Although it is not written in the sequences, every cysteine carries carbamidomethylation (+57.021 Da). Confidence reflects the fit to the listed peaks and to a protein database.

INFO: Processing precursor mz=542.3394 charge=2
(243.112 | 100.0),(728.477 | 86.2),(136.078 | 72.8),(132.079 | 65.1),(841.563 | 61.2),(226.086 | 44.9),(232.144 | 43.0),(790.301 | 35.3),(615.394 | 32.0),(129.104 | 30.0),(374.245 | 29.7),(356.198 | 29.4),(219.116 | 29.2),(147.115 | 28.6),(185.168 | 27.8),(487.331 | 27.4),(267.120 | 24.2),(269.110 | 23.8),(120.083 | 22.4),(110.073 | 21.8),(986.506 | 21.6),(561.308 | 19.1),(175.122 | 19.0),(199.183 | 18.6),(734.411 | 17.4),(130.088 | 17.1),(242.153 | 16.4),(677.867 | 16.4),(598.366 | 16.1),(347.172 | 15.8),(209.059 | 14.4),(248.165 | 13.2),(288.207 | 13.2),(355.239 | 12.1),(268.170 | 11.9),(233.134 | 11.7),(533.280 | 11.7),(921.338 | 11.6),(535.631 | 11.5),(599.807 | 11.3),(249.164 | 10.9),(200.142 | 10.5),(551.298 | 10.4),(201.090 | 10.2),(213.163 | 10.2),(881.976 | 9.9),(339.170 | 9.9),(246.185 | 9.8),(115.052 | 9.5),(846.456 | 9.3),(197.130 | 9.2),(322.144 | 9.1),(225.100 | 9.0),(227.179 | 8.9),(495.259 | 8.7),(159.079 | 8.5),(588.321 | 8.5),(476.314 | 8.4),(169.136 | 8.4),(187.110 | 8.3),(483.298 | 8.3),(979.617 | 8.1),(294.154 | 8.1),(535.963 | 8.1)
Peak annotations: y1 +K 147.115, y2 +V 246.185, y4 +GA 374.245, y5 +I 487.331, y6 +Q 615.394, y7 +I 728.477, y8 +I 841.563, b2 +NQ 243.112, b3 +I 356.198, y1-H2O 129.104, y1-NH3 130.088, y6-NH3 598.366, b2-H2O 225.100, b2-NH3 226.086, b3-NH3 339.170, int(IGA) 242.153, int(QII) 355.239, int(QIIQ) 483.298
Assignment: NQIIQIGAVK
Confidence: 0.99
Competing matches: -
Precursor mass error: +17.9 ppm; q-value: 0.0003; Residues whose order the peaks leave open: N1-Q2, G7-A8

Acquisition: Recorded for this sample: material: bacterial cells; medium: meat simulation medium; time: exponential growth phase. The peptides come from proteins digested with trypsin. Which instrument and fragmentation? Q Exactive HF-X and HCD.